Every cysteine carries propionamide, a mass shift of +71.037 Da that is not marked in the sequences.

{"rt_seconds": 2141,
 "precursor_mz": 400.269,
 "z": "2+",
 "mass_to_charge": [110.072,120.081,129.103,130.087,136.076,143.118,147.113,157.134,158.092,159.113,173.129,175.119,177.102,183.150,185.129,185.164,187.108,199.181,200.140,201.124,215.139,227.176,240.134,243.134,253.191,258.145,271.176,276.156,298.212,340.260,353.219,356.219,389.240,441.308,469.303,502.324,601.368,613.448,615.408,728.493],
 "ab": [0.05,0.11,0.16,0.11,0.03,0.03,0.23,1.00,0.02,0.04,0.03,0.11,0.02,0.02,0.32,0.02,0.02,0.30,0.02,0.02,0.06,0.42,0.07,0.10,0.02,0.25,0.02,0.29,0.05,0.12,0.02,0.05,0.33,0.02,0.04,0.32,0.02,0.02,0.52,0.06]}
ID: ALLLLEK
Match probability: 0.95
Calculated mass: 798.5215 Da; Explained intensity: 87%; Bond coverage: 6 of 6; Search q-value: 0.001; Order taken from the database: none
Peak identities: y1-H2O (129.10), y1-NH3 (130.09), y1 (147.11), a2 (157.13), b2 (185.13), int LL-CO (199.18), int LE-CO (215.14), int LL (227.18), int LE (243.13), y2-H2O (258.15), y2 (276.16), b3 (298.21), int LLL (340.26), int LLE (356.22), y3 (389.24), int LLLE (469.30), y4 (502.32), y5 (615.41), y6 (728.49)

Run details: Enzyme used for proteolysis: trypsin. The instrument in this experiment was Q Exactive.